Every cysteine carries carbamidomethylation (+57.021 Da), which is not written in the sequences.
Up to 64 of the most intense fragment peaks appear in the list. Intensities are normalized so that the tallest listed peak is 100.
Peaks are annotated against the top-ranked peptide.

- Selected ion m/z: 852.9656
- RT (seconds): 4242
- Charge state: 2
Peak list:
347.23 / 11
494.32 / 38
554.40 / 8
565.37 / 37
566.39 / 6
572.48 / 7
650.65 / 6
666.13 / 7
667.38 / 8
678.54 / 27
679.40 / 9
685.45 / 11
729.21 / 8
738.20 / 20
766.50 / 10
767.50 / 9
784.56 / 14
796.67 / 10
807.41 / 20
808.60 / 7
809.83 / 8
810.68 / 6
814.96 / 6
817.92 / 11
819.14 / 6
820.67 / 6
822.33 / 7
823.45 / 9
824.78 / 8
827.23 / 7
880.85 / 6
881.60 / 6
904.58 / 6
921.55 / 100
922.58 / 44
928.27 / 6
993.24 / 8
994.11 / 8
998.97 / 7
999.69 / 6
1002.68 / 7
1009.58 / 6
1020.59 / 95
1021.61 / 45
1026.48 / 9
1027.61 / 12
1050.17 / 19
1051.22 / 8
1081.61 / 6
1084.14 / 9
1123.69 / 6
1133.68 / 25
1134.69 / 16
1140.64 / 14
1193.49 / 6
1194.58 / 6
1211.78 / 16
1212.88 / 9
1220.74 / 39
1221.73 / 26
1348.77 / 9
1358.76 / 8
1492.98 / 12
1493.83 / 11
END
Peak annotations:
- 347.23: y3
- 494.32: y4
- 554.40: b6-H2O
- 565.37: y5
- 566.39: y5 M+1
- 572.48: b6
- 667.38: b7-H2O
- 678.54: y6
- 679.40: y6 M+1
- 685.45: b7
- 766.50: b8-H2O
- 784.56: b8
- 796.67: y15²⁺
- 807.41: y7
- 808.60: y7 M+1
- 881.60: b9-NH3
- 904.58: y8-NH3
- 921.55: y8
- 922.58: y8 M+1
- 999.69: a10
- 1002.68: y9-H2O
- 1009.58: b10-H2O
- 1020.59: y9
- 1021.61: y9 M+1
- 1027.61: b10
- 1123.69: b11-NH3
- 1133.68: y10
- 1134.69: y10 M+1
- 1140.64: b11
- 1211.78: b12
- 1212.88: b12 M+1
- 1220.74: y11
- 1221.73: y11 M+1
- 1348.77: y12
- 1358.76: b13
- 1492.98: y14
- 1493.83: y14 M+1
ID: IVGSQSLVNELAFTAR (near certain)
PTMs: none
Elemental formula: C75H125N21O24
Calculated monoisotopic mass: 1703.9206 Da
Neutral mass: 1703.917 Da
Order not shown by the fragments: G3-S4, T14-R16

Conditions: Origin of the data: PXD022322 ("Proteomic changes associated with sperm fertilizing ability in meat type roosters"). This sample is of Gallus gallus origin. enzyme=trypsin. The spectra were recorded on LTQ Orbitrap Velos. Low-resolution MS/MS; allow 0.5 m/z on fragment masses.